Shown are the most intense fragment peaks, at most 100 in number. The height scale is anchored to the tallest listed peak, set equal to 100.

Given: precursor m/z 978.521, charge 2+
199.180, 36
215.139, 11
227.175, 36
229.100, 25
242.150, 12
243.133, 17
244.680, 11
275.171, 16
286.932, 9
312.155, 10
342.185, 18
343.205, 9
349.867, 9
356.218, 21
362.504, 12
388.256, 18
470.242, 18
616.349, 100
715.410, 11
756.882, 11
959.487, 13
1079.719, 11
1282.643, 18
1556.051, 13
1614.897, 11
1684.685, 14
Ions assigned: 199.180 is a(2); 215.139 is int. LE-CO; 227.175 is b(2); 229.100 is int. PM; 242.150 is int. LQ; 243.133 is int. LE; 275.171 is y(2); 342.185 is int. PML; 356.218 is b(3); 388.256 is y(3); 470.242 is int. PMLQ; 616.349 is y(5); 959.487 is y(8)
Possible sequences:
1. ILELDTALQDEVPMLQK [fairly high]
Calculated monoisotopic mass: 1955.0285 Da
Protein: histidine kinase (CT0531, Q8KF01)
Residues: 395-411
Taxon: Chlorobaculum tepidum
Observed mass: 1955.027 Da
Order taken from the database: L4-Q9, D10-V12, P13-M14, Q16-K17

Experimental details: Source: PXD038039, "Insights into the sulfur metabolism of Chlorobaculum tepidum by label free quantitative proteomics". The sample analysed here came from Chlorobaculum tepidum TLS. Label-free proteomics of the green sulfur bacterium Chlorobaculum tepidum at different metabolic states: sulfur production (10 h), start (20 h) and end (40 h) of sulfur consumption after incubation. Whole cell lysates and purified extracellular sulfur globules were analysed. The sample: material: extracellular sulfur globules; time: 40 hours post incubation. For digestion, trypsin was used. Dissociation method: HCD.